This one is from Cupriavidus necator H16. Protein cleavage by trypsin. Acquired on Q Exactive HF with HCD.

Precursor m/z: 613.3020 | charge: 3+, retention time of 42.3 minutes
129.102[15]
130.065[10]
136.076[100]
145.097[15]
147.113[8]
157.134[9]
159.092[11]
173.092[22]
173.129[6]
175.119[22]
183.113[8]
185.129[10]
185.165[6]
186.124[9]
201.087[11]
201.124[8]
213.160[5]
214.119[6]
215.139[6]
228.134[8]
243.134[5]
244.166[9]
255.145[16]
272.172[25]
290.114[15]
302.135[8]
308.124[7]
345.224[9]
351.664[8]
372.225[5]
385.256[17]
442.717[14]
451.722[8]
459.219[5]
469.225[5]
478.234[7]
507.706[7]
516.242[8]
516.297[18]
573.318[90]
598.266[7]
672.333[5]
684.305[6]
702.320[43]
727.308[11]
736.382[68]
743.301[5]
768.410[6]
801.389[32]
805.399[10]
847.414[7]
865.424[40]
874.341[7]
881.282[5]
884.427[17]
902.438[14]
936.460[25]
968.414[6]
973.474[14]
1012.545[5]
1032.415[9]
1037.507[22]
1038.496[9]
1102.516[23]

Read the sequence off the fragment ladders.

Since the precursor at m/z 613.3020 has charge 3+, its neutral mass is 1836.884 Da.

From the C-terminus, the y series, with water plus one proton (19.018) as its origin:
y1 175.119: +156.101 = R
y2 272.172: +97.053 = P
y3 385.256: +113.084 = L/I
y4 516.297: +131.041 = M
y5 573.318: +57.021 = G
y6 736.382: +163.064 = Y
y7 865.424: +129.042 = E
y8 936.460: +71.036 = A
y9 1037.507: +101.047 = T
The last y ion falls 800.38 short of MH+, which corresponds to a stretch that the mass alone does not identify

Stepping through the b ions from the N-terminus, beginning from a proton (1.007):
b2 186.124: +185.117 = a gap (could be G + K, in either order)
b? 459.219: +273.095 = a gap (could be C(+57.02) + L/I, or S + W, in either order)
b? 516.242: +57.023 = G
b? 702.320: +186.078 = W
b? 801.389: +99.069 = V
b? 902.438: +101.049 = T
b? 973.474: +71.036 = A
b? 1102.516: +129.042 = E

What the steps support is [185.117][273.095]GWVTAEYGMLPR; they leave the rest open. L stands for leucine or isoleucine, which have the same mass.

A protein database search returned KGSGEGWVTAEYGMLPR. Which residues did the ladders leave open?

185.117 = KG (calculated 185.116)
273.095 = SGE (calculated 273.096)
The whole peptide comes to 1836.883 Da, against 1836.884 measured.

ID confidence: high, 99%
Fragment assignments:
136.076	imm Y
145.097	int TA-CO
159.092	imm W
173.092	int TA
173.129	int VT-CO
175.119	y1
183.113	int VT-H2O
186.124	b2
201.087	int AE
201.124	int VT
255.145	b3-H2O
272.172	y2
302.135	int TAE
351.664	b7^2
385.256	y3
442.717	b9-H2O^2
451.722	b9^2
459.219	b5
478.234	b10-H2O^2
516.242	b6
516.297	y4
573.318	y5
684.305	b7-H2O
702.320	b7
736.382	y6
801.389	b8
847.414	y7-H2O
865.424	y7
884.427	b9-H2O
902.438	b9
936.460	y8
973.474	b10
1037.507	y9
1102.516	b11
Apparently also in the isolation window: GSYLNVTAGTM[Oxidation]EEMYR, charge 3, m/z 613.27; its peaks: b3 308.124, y3 469.225, y4 598.266, y5 727.308, y6 874.341, y8 1032.415